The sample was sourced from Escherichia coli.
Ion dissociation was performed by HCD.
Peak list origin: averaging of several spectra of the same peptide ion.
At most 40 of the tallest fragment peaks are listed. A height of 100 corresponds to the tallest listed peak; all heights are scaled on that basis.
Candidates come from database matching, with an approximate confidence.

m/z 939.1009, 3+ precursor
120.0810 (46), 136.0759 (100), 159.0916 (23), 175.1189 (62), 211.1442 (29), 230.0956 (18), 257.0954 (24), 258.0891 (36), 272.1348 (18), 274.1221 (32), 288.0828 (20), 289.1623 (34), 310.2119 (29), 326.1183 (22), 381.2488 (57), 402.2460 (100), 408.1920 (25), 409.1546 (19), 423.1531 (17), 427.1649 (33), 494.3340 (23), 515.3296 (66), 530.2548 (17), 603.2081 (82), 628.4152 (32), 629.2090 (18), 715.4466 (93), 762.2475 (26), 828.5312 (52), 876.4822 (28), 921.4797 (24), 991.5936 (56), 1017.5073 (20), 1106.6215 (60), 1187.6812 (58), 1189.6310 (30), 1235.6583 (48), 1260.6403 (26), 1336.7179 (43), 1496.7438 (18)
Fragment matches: 175.12 (y(1)), 289.16 (y(2)), 402.25 (y(3)), 515.33 (y(4)), 628.42 (y(5)), 715.45 (y(6)), 828.53 (y(7)), 991.59 (y(8)), 1106.62 (y(9)), 1235.66 (y(10)), 1336.72 (y(11)), 1496.74 (y(12)), 272.13 (y(2)-NH3), 230.10 (internal-PC(cam)-CO), 258.09 (internal-PC(cam)), 603.21 (internal-PC(cam)TED), 136.08 (immonium Y)
Peptide matches:
1. C(cam)CTKPESERMPC(cam)TEDYLSLILNR	0.99
Mods: carbamidomethylation on C1 and carbamidomethylation on C12
Formula: C116H191N33O40S4
Calculated monoisotopic mass: 2814.2809 Da
Backbone bonds with an ion: 12 of 22